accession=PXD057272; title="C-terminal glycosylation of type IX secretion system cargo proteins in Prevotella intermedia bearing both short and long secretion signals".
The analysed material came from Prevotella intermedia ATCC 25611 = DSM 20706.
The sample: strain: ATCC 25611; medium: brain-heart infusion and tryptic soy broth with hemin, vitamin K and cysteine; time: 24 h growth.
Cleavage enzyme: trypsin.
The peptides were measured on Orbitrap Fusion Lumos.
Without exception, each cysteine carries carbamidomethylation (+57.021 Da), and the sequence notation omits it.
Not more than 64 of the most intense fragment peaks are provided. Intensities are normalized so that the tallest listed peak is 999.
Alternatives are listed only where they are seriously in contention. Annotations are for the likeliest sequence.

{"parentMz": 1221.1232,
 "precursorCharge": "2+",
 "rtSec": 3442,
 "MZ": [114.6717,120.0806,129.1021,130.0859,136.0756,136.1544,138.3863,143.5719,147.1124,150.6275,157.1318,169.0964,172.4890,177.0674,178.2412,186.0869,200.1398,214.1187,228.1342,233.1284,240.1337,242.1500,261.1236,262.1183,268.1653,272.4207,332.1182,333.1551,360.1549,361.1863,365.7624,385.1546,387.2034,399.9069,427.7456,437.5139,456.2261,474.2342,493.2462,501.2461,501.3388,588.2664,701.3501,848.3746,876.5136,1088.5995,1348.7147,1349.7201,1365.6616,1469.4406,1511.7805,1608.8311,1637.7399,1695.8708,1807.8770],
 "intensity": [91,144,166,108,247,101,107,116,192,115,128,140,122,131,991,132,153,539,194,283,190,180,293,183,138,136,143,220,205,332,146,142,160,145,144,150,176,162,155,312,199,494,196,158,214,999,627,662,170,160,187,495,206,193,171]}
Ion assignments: 147.1124 y1 | 501.3388 y4 | 876.5136 y7 | 1088.5995 y9 | 1348.7147 y11 | 1511.7805 y12 | 1608.8311 y13 | 1695.8708 y14 | 214.1187 b2 | 361.1863 b3 | 129.1021 y1-H2O | 130.0859 y1-NH3 | 501.2461 b5-H2O | 1807.8770 b16-H2O | 333.1551 int(NFA) | 360.1549 int(PDF) | 588.2664 int(PDFLD) | 701.3501 int(PDFLDL) | 120.0806 imm. F | 136.0756 imm. Y | 1349.7201 y11+i
Best candidate: VNFASVQSPYPYPDFLDLQLK
Chance of being right: 0.99
Chemical formula: C116H169N25O33 | Precursor mass error: +0.2 ppm | Share of listed intensity explained: 53% | Bonds covered: 10 of 20 | Source protein: DNA-directed RNA polymerase subunit beta (rpoB, A0A2D3LHQ5) | Precursor neutral mass: 2440.232 Da | Residues the ladder does not order: V1-N2, A4-Q7, P11-Y12, P13-D14, F15-D17, L18-L20